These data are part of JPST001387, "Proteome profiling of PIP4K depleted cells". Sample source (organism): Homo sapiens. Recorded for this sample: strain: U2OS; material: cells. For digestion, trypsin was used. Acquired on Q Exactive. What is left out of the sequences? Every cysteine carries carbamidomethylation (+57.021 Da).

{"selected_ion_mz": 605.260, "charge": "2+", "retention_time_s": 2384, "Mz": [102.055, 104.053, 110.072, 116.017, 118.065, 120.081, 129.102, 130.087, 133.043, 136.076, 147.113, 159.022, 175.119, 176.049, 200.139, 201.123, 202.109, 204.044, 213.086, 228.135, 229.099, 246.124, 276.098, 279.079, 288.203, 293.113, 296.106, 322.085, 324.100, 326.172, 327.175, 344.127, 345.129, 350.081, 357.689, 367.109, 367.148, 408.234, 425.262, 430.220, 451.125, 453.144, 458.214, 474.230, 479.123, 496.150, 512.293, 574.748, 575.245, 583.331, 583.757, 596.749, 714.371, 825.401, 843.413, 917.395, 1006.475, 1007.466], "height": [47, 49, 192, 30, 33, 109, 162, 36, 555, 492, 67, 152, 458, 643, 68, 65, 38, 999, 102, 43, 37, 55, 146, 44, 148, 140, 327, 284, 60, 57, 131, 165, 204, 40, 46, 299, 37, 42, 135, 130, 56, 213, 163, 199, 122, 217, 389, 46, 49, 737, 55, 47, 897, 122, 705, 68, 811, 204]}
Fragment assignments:
  175.119 y1
  288.203 y2
  425.262 y3
  512.293 y4
  583.331 y5
  714.371 y6
  357.689 y6^2+
  843.413 y7
  1006.475 y8
  204.044 b1
  367.109 b2
  496.150 b3
  408.234 y3-NH3
  825.401 y7-H2O
  176.049 a1
  596.749 p-NH3^2+
  293.113 int YE
  102.055 imm E
  104.053 imm M
  110.072 imm H
  133.043 imm C(cam)
  136.076 imm Y
Peptide call: [Carbamyl]-CYEMASHLR (prob. 90%)
Calculated mass: 1208.5067 Da; Bonds covered: 8 of 8; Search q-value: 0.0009